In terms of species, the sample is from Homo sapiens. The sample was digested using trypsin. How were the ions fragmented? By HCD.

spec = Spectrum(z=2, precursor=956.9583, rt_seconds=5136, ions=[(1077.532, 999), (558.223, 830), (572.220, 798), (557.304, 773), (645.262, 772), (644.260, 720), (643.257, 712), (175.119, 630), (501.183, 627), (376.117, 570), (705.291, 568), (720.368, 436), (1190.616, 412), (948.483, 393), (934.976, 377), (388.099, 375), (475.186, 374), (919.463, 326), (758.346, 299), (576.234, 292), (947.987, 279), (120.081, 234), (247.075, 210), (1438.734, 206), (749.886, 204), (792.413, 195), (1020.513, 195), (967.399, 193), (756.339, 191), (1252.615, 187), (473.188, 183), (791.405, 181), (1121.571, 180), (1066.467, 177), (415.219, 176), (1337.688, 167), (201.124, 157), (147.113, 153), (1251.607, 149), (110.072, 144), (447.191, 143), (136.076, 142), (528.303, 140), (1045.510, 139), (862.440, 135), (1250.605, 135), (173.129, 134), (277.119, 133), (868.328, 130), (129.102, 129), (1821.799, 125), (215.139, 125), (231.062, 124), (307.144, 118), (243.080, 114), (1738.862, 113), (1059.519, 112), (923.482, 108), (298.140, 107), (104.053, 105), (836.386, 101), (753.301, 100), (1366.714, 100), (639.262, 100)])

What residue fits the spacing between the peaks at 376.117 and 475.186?
It works out to 99.069, which fits valine (V) (residue mass 99.068).

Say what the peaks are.
y1 = 175.12; y5 = 557.30; y6 = 720.37; y7 = 791.41; y8 = 862.44; y9 = 919.46; y10 = 1020.51; y11 = 1077.53; y12 = 1190.62; y13 = 1337.69; y14 = 1438.73; b3 = 376.12; b4 = 475.19; b5 = 576.23; b7 = 836.39; y11-H2O = 1059.52; b2-H2O = 243.08; b5-H2O = 558.22; b6-H2O = 705.29; a4 = 447.19; int. VT-CO = 173.13; int. VT = 201.12; int. MD = 247.08; immonium M = 104.05; immonium F = 120.08; immonium Y = 136.08

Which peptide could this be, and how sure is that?
[Acetyl]-SMDVTFLGTGAAYPSPTR
P(correct): 99%

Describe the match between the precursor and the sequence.
The theoretical m/z is 956.9591, which gives an error of -0.8 ppm.

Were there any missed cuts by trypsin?
There are none.